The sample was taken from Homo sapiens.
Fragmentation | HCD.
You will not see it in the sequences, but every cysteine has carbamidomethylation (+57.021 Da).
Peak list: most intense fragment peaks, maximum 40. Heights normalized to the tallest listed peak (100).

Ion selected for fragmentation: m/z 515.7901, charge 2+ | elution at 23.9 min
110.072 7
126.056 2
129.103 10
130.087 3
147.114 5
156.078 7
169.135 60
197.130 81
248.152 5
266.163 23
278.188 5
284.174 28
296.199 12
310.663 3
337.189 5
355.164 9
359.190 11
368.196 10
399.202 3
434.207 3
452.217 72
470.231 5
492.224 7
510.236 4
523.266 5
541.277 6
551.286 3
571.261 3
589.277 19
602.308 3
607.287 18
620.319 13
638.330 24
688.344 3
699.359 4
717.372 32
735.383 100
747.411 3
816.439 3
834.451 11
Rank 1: VPVPPAADHK (very high, 99%)
PTMs: none
Theoretical neutral mass: 1029.5607 Da
Intensity explained: 90%
Cleavages seen: 7 of 9
Protein match: Matrix metalloproteinase-26 (MMP26, Q9NRE1)
Position in protein: 18-27
Observed mass: 1029.566 Da
Annotated peaks: y1 at 147.114, y2 at 284.174, y3 at 399.202, y5 at 541.277, y6 at 638.330, y7 at 735.383, y7++ at 368.196, y8 at 834.451, b2 at 197.130, b3 at 296.199, b8 at 747.411, y1-H2O at 129.103, y1-NH3 at 130.087, y2-H2O at 266.163, y5-H2O at 523.266, y6-H2O at 620.319, y6-H2O++ at 310.663, y7-H2O at 717.372, y7-H2O++ at 359.190, y8-H2O at 816.439, b3-H2O at 278.188, a2 at 169.135, internal PPAA at 337.189, internal PAAD at 355.164, internal PPAAD at 452.217, internal PAADH at 492.224, internal PPAADH at 589.277, H immonium at 110.072